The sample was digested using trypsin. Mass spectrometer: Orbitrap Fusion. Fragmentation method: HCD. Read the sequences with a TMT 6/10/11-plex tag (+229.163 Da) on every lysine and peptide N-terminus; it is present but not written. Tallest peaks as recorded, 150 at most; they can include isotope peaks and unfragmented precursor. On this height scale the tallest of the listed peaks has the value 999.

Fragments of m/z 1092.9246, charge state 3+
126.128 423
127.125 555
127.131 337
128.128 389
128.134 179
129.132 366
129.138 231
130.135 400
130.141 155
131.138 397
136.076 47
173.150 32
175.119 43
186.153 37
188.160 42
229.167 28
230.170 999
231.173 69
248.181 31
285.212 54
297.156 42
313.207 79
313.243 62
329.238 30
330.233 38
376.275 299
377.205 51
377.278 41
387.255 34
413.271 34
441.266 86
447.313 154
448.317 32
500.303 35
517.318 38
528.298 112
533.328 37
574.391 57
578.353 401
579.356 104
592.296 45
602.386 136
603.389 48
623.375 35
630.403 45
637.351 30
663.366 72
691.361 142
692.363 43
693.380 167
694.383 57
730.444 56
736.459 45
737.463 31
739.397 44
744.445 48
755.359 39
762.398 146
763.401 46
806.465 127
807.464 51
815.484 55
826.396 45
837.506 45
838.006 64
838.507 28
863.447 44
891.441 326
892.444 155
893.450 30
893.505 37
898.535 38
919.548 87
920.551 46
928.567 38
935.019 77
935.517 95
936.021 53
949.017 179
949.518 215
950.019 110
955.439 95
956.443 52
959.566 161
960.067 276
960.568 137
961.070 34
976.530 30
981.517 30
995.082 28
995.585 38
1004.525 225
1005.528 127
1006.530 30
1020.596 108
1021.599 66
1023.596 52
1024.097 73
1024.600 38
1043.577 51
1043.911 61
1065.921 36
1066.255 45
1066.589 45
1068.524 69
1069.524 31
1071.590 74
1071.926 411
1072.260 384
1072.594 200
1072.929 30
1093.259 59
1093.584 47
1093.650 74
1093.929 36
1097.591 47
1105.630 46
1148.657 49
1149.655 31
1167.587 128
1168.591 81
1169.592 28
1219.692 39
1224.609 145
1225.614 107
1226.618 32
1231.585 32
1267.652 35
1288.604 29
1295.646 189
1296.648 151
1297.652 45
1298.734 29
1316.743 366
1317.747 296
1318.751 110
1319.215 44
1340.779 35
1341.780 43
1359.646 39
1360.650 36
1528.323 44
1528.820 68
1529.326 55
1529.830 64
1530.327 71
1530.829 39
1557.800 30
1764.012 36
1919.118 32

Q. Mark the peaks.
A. y1 +K (376.275), y2 +A (447.313), y3 +M (578.353), y4 +D (693.380), y5 +L (806.465), y6 +L (919.548), y7 +T (1020.596), y8 +Q (1148.657), y9 +A (1219.692), y10 +P (1316.743), y11^2+ +K (837.506), y13^2+ +PF (959.566), y14^2+ +A (995.082), y15^2+ +G (1023.596), b1 +M(ox) (377.205), b3 +QS (592.296), b4 +Y (755.359), b5 +A (826.396), b6 +E (955.439), b7 +L (1068.524), b8 +Y (1231.585), b9 +G (1288.604), b10 +A (1359.646), y10-H2O (1298.734), b2-CH4SO (441.266), b3-CH4SO (528.298), b4-CH4SO (691.361), b5-CH4SO (762.398), b6-CH4SO (891.441), b7-CH4SO (1004.525), b8-CH4SO (1167.587), b9-CH4SO (1224.609), b10-CH4SO (1295.646), precursor-CH4SO^3+ (1071.590), int. PAQ (297.156), int. PFK (602.386), int. PFKPAQ (898.535), imm. Y (136.076), cleaved tag (230.170), tag reporter (126.128), tag reporter (127.125), tag reporter (127.131), tag reporter (128.128), tag reporter (128.134), tag reporter (129.132), tag reporter (129.138), tag reporter (130.135), tag reporter (130.141), tag reporter (131.138), cleaved tag isotope (231.173), y1 isotope (377.278), y2 isotope (448.317), y3 isotope (579.356), int. PFK isotope (603.389), b4-CH4SO isotope (692.363), y4 isotope (694.383), b5-CH4SO isotope (763.401), y5 isotope (807.464), y11^2+ isotope (838.006), y11^2+ 2nd isotope (838.507), b6-CH4SO isotope (892.444), b6-CH4SO 2nd isotope (893.450), y6 isotope (920.551), b6 isotope (956.443), y13^2+ isotope (960.067), y13^2+ 2nd isotope (960.568), y13^2+ 3rd isotope (961.070), y14^2+ isotope (995.585), b7-CH4SO isotope (1005.528), b7-CH4SO 2nd isotope (1006.530), y7 isotope (1021.599), y15^2+ isotope (1024.097), y15^2+ 2nd isotope (1024.600), b7 isotope (1069.524), y8 isotope (1149.655), b8-CH4SO isotope (1168.591), b8-CH4SO 2nd isotope (1169.592), b9-CH4SO isotope (1225.614), b9-CH4SO 2nd isotope (1226.618), b10-CH4SO isotope (1296.648), b10-CH4SO 2nd isotope (1297.652), y10 isotope (1317.747), y10 2nd isotope (1318.751), b10 isotope (1360.650)

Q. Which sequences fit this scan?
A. M(ox)QSYAELYGAPFKPAQTLLDMAK
Est. probability: 0.99

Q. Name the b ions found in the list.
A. b1, b3, b4, b5, b6, b7, b8, b9 and b10.